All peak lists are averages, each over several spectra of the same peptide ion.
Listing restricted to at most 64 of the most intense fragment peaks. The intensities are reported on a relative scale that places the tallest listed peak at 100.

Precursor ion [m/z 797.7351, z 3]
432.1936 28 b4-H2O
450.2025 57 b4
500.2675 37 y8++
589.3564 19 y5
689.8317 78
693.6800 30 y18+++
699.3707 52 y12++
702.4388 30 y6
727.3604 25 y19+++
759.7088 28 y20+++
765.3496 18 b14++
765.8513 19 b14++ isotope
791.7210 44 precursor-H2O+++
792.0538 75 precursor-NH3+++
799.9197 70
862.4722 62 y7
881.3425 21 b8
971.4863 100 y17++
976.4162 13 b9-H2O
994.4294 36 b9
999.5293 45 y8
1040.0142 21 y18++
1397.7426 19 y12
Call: NPTHPSC(+57.02)SIPTSIHC(+57.02)LSTLLR - 90%
Mods: carbamidomethylation on C7 and carbamidomethylation on C15 | Elemental formula: C101H167N31O32S2 | Calculated monoisotopic mass: 2390.1835 Da | Cleavages seen: 10 of 20 | Residues whose order the peaks leave open: P5-S8, P10-I13, S17-R21

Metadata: Species: Zea mays. Ion dissociation was performed by CID.